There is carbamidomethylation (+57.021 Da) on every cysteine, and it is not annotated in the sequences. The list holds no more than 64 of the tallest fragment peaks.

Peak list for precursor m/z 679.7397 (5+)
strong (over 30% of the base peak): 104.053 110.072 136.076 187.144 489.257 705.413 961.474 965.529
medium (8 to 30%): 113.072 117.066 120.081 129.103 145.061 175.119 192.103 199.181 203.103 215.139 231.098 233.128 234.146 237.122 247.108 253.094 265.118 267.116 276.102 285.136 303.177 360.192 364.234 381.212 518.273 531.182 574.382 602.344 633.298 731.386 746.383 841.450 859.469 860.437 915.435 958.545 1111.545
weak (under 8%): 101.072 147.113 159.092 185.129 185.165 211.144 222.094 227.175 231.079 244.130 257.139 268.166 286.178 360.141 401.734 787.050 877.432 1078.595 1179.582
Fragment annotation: 104.053: M immonium | 136.076: Y immonium | 110.072: H immonium | 129.103: y1-H2O | 859.469: y7 | 518.273: y4 | 276.102: b3 | 746.383: y6 | 633.298: y5 | 381.212: y3 | 958.545: y8 | 117.066: a2 | 120.081: F immonium | 145.061: b2 | 234.146: y2 | 531.182: int HDYD | 841.450: y7-H2O | 268.166: int LAT-H2O | 147.113: y1 | 286.178: int LAT | 1179.582: y20++
Proposed peptide: SGMYTILATVHDYDFHGTALDKVLIDHFSK (probable)
Mods: none | Formula: C155H232N38O46S | Matched intensity: 42% | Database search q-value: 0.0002 | Source protein: Chaperone dnaK (NCU00692, Q7SHW2) | Protein positions: 224-253 | Protein's organism: Neurospora crassa | Order taken from the database: S1-G2, Y4-V10, H11-K22

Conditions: Sample species: Neurospora crassa. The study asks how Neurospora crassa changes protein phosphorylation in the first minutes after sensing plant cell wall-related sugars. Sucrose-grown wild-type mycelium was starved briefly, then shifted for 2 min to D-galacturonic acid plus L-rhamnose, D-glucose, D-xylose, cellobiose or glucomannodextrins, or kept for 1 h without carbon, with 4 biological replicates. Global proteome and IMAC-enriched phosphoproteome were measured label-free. Sample conditions: strain: FGSC 2489; genotype: wild type; medium: Vogel's salts, pre-grown on 2% sucrose; treatment: D-galacturonic acid + L-rhamnose; dose: 1 mM each; time: 2 minute. Protease used: trypsin. Instrument = Q Exactive.